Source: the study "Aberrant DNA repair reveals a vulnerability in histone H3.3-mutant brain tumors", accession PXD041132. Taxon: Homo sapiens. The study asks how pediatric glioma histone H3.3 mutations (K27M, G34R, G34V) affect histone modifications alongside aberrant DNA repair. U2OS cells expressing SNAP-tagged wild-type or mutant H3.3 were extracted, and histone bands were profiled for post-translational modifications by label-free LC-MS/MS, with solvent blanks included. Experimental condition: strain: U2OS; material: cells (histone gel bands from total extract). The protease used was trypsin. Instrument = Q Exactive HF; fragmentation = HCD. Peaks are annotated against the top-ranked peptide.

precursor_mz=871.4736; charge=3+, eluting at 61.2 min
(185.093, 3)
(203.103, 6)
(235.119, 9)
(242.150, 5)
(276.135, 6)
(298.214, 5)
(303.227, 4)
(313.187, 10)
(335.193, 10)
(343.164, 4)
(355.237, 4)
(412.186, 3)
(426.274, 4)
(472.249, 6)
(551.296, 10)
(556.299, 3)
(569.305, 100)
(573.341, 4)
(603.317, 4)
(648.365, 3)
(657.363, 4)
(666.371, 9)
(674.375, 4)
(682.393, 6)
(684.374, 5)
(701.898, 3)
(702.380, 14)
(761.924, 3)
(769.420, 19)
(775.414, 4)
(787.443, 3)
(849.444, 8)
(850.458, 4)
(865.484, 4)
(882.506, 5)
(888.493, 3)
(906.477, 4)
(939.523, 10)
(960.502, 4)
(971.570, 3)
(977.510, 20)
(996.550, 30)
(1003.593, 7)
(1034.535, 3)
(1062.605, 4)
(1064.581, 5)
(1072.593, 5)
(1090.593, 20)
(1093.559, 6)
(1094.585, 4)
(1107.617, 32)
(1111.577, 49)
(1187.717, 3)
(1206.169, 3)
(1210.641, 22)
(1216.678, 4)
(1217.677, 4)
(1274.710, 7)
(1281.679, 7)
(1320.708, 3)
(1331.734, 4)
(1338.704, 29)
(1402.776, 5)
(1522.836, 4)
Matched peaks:
335.193,y3 +STK
472.249,y4 +H
569.305,y5 +P
682.393,y6 +I
769.420,y7 +S
882.506,y8 +L
939.523,y9 +G
996.550,y10 +G
1111.577,y11 +D
556.299,y11(2+)
1210.641,y12 +V
1281.679,y13 +A
1338.704,y14 +G
1522.836,y15 +K(prop)
761.924,y15(2+)
203.103,b2 +TT
603.317,b6
702.380,b7 +V
849.444,b8 +F
906.477,b9 +G
977.510,b10 +A
1090.593,b11 +L
1274.710,b12 +K(prop)
1331.734,b13 +G
666.371,b13(2+)
1402.776,b14 +A
701.898,b14(2+)
551.296,y5-H2O
1093.559,y11-H2O
1320.708,y14-H2O
185.093,b2-H2O
343.164,b4-H2O
684.374,b7-H2O
1072.593,b11-H2O
657.363,b13-H2O(2+)
865.484,prec-H2O(3+)
235.119,int. PH
242.150,int. K(prop)G
276.135,int. FGA
298.214,int. LK(prop)
313.187,int. K(prop)GA
355.237,int. LK(prop)G
426.274,int. GALK(prop)
Candidate: TTTGNKVFGALK(prop)GAVDGGLSIPHSTK
Estimated confidence: 90%
Calculated mass: 2611.3970 Da
Cleavages seen: 19 of 25
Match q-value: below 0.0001
Protein match: Large ribosomal subunit protein uL18 (RPL5, P46777)
Organism: Homo sapiens
Observed mass: 2611.399 Da